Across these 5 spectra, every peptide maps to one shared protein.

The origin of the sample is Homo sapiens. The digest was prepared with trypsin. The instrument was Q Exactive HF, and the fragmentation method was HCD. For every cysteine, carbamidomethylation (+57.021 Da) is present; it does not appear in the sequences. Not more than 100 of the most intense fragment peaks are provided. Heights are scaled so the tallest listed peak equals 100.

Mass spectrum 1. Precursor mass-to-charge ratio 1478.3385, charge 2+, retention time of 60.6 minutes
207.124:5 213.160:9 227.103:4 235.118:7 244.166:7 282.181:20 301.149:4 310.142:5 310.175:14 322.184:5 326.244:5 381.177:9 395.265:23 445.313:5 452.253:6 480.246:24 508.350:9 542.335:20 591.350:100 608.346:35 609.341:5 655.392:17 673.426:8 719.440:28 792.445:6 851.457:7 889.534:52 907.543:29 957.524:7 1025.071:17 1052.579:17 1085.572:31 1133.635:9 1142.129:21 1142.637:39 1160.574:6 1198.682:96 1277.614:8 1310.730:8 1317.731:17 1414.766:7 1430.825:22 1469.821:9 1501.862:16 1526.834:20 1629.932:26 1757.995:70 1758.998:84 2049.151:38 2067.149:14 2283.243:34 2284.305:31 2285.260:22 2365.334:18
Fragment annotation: 207.124: PH-28 internal, 213.160: b2, 227.103: PE internal, 235.118: PH internal, 282.181: PAI internal, 310.142: PPD internal, 310.175: y2, 326.244: b3, 381.177: PPDA internal, 480.246: PPDAV internal, 542.335: b5-18, 591.350: y5, 673.426: b6, 719.440: y6, 907.543: b8, 1025.071: y19^2, 1133.635: b10, 1142.129: y21^2, 1142.637: y21^2 iso1, 1198.682: y11, 1430.825: b13, 1469.821: prec-17^2, 1501.862: b14, 1629.932: b15, 1757.995: b16, 1758.998: b16 iso1, 2049.151: y19, 2067.149: b19, 2283.243: y21, 2365.334: b22
Candidates, best first:
1) VLLFSLPHPEALLAQQPPDAVKPAIYK (prob. 99%)

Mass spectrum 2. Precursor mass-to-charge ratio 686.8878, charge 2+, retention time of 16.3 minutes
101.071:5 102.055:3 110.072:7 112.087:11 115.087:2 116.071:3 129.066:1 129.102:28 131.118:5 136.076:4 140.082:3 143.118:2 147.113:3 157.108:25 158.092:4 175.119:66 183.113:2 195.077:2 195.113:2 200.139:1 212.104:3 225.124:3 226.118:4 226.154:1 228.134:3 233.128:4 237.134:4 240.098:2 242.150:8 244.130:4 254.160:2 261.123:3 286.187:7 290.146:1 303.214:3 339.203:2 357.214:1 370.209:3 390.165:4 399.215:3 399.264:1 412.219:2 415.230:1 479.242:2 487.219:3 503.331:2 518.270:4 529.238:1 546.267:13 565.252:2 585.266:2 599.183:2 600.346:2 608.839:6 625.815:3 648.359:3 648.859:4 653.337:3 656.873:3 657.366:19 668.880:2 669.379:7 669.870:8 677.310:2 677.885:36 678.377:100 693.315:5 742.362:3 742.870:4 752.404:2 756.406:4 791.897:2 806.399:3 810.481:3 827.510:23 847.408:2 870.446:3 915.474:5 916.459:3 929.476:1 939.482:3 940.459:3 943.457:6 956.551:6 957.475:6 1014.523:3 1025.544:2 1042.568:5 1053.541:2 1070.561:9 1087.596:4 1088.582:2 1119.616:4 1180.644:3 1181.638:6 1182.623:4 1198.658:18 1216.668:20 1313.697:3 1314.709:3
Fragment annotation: 102.055: E immonium, 112.087: R-17 immonium, 136.076: Y immonium, 157.108: y1-18, 158.092: y1-17, 175.119: y1, 200.139: IN-28 internal, 228.134: IN internal, 233.128: PY-28 internal, 237.134: b2-17, 254.160: b2, 261.123: PY internal, 286.187: y2-17, 303.214: y2, 390.165: PYE internal, 399.215: b3-18, 412.219: PINS internal, 479.242: b8^2, 487.219: PYEP internal, 503.331: y4, 518.270: a4, 529.238: b4-17, 546.267: b4, 600.346: y5-17, 608.839: y10^2, 677.885: prec-18^2, 678.377: prec-17^2, 756.406: b6, 810.481: y7-17, 827.510: y7, 870.446: b7, 940.459: b8-17, 956.551: y8, 957.475: b8, 1042.568: a9, 1053.541: b9-17, 1070.561: b9, 1119.616: y9, 1180.644: b10-18, 1181.638: b10-17, 1198.658: b10, 1216.668: y10
Candidates, best first:
1) RPYEPINSIKR (prob. 99%)

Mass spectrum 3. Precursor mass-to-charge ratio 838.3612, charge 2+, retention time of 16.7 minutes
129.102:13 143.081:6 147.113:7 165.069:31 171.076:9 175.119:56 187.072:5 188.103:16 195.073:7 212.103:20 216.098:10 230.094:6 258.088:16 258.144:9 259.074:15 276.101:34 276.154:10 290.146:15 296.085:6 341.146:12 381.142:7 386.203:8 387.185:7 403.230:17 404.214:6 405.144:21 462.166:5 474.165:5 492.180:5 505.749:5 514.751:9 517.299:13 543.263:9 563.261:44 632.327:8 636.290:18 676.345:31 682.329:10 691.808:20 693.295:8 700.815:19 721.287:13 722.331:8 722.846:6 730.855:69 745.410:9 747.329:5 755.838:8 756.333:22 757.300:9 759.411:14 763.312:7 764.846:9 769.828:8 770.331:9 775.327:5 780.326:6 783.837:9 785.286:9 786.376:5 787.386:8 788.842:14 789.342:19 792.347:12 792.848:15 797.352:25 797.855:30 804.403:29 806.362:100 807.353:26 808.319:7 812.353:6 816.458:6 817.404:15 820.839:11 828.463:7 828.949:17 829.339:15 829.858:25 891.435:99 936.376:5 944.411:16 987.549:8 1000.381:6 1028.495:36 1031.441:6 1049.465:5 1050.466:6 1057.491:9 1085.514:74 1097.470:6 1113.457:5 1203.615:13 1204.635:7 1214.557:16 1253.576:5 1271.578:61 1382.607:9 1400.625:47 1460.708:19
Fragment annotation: 175.119: y1, 187.072: EG internal, 188.103: SQ-28 internal, 212.103: b2-64, 216.098: SQ internal, 258.088: b2-18, 259.074: b2-17, 276.101: b2, 290.146: y2, 341.146: b3-64, 386.203: y3-17, 403.230: y3, 405.144: b3, 462.166: b4, 492.180: b9-17^2, 505.749: y8-18^2, 514.751: y8^2, 543.263: y9^2, 563.261: y4, 636.290: y11^2, 676.345: y5, 691.808: y12-18^2, 700.815: y12^2, 721.287: b7-64, 755.838: y13-18^2, 756.333: y13-17^2, 764.846: y13^2, 785.286: b7, 804.403: y6, 806.362: prec-64^2, 808.319: b8-64, 891.435: y7, 936.376: b9-64, 1000.381: b9, 1028.495: y8, 1049.465: b10-64, 1050.466: b10-64 iso1, 1085.514: y9, 1113.457: b10, 1214.557: y10, 1253.576: y11-18, 1271.578: y11, 1382.607: y12-18, 1400.625: y12
Candidates, best first:
1) M[Oxidation]QEGEGHSQLCLDR (prob. 99%)

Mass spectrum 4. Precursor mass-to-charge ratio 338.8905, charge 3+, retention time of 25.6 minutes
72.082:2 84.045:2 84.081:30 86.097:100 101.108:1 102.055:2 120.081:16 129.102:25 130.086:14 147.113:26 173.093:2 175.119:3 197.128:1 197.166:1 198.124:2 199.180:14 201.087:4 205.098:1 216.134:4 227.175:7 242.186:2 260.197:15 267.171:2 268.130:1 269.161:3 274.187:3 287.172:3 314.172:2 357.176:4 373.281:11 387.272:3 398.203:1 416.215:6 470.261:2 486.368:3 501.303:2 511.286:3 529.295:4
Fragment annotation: 84.045: E-18 immonium, 84.081: K-17 immonium, 86.097: L/I immonium, 101.108: K immonium, 102.055: E immonium, 129.102: y1-18, 130.086: y1-17, 147.113: y1, 173.093: AE-28 internal, 198.124: b2-18, 199.180: LL-28 internal, 201.087: AE internal, 216.134: b2, 227.175: LL internal, 242.186: y2-18, 260.197: y2, 269.161: b3-18, 287.172: b3, 314.172: AEL internal, 373.281: y3, 398.203: b4-18, 416.215: b4, 486.368: y4, 501.303: a5, 511.286: b5-18, 529.295: b5
Candidates, best first:
1) SKAELLLLK (prob. 99%)

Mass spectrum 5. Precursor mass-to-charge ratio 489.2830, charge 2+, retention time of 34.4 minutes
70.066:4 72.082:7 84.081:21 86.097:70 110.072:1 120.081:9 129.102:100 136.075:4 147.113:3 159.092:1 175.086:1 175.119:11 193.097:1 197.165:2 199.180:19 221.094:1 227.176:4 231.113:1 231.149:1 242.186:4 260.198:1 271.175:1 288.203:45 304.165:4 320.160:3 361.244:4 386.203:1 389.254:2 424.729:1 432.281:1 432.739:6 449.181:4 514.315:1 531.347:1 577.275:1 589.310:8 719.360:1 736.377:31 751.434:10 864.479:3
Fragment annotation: 84.081: K-17 immonium, 86.097: L/I immonium, 120.081: F immonium, 159.092: W immonium, 175.119: y1, 242.186: b2, 271.175: y2-17, 288.203: y2, 386.203: y3-17, 389.254: b3, 432.739: y6^2, 449.181: FWD internal, 577.275: KFWD internal, 589.310: y4, 736.377: y5, 864.479: y6
Candidates, best first:
1) IKFWDLR (prob. 99%)

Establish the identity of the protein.
General transcription factor 3C polypeptide 2 (GTF3C2, Q8WUA4).

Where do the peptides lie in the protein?
SKAELLLLK (147-155), VLLFSLPHPEALLAQQPPDAVKPAIYK (508-534), IKFWDLR (638-644), RPYEPINSIKR (645-655), MQEGEGHSQLCLDR (818-831).

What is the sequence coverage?
That is 68 of 911 residues, so 7%.